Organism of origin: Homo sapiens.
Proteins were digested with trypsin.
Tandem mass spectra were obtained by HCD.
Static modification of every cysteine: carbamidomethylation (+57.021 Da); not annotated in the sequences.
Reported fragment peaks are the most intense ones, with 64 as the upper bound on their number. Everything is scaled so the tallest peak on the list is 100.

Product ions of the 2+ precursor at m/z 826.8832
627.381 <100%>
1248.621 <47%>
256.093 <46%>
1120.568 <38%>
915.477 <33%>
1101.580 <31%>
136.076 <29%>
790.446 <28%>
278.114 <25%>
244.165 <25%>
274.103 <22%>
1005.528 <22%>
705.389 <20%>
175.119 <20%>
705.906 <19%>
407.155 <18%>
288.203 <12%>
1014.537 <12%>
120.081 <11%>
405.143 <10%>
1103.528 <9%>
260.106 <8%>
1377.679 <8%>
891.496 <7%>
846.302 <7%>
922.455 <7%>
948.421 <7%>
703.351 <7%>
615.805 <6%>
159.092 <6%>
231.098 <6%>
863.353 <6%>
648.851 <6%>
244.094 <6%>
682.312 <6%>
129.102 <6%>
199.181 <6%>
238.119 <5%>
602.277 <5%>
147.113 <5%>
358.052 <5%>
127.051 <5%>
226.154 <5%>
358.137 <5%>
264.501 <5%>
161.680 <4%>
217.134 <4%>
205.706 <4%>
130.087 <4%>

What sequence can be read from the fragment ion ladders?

Taking the precursor at m/z 826.8832 with its charge of 2+, we get a neutral mass of 1651.752 Da.

y ions, from the C-terminus, starting at water plus a proton (19.018):
y1 175.119: +156.101 = R
y2 288.203: +113.084 = L/I
y? 627.381: +339.178 = an unread stretch
y? 790.446: +163.065 = Y
y? 891.496: +101.050 = T
y? 1005.528: +114.032 = N
y? 1120.568: +115.040 = D
y? 1248.621: +128.053 = Q
Remainder from the last y ion to MH+: 404.14 = an unread stretch

Reading the b ions from the N-terminus, with a proton (1.007) as the start:
b2 274.103: +273.096 = a gap (could be C(+57.02) + L/I, or S + W, in either order)
b3 405.143: +131.040 = M

These steps get as far as {273.096}MQDNTY{339.178}LR, leaving the gaps open. I and L are not distinguished.

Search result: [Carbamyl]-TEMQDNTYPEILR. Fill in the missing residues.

[Carbamyl]-TE accounts for the 273.096 gap (calc. 273.096).
PEI accounts for the 339.178 gap (calc. 339.179).
Whole peptide: calculated 1651.751 Da, measured 1651.752.

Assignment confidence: very strong
Peaks accounted for:
136.076 → Y immonium
175.119 → y1
244.094 → internal QD
256.093 → b2-H2O
260.106 → internal MQ
274.103 → b2
288.203 → y2
358.137 → internal QDN
405.143 → b3
615.805 → y10-H2O++
627.381 → y5
790.446 → y6
846.302 → b7-NH3
891.496 → y7
1005.528 → y8
1103.528 → y9-NH3
1120.568 → y9
1248.621 → y10